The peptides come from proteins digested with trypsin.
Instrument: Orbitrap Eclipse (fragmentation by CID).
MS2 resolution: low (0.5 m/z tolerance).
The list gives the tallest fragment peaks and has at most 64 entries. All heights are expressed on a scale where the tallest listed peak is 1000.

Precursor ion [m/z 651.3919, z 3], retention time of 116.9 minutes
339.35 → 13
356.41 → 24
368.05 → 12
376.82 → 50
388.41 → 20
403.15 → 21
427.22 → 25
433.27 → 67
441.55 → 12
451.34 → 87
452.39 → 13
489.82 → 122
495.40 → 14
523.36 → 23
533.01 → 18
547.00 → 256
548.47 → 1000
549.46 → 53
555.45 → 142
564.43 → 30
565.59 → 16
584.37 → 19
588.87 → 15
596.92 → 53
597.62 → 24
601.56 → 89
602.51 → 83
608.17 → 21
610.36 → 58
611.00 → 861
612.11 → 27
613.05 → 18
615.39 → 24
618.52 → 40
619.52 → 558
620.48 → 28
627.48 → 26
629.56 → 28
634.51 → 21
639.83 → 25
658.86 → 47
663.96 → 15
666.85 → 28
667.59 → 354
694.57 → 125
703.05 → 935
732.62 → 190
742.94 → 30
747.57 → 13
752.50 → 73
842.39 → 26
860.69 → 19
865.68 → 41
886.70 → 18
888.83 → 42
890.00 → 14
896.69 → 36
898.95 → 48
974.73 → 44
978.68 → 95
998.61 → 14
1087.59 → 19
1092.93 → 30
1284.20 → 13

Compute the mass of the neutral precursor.
From (m/z − 1.00728) × 3 we get 1951.154 Da.

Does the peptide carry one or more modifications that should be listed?
Yes. On the peptide: a TMTpro tag on the N-terminus and a TMTpro tag on K11.

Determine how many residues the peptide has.
11 residues in total.

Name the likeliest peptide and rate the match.
  [TMTpro]-YFHLLNQIAPK[TMTpro]: very strong, 99%

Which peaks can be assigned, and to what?
451.34 y1 | 548.47 y2 | 619.52 y3 | 732.62 y4 | 860.69 y5 | 974.73 y6 | 615.39 b2 | 752.50 b3 | 376.82 b3++ | 865.68 b4 | 978.68 b5 | 489.82 b5++ | 547.00 b6++ | 611.00 b7++ | 667.59 b8++ | 703.05 b9++ | 452.39 y1 iso1 | 549.46 y2 iso1 | 620.48 y3 iso1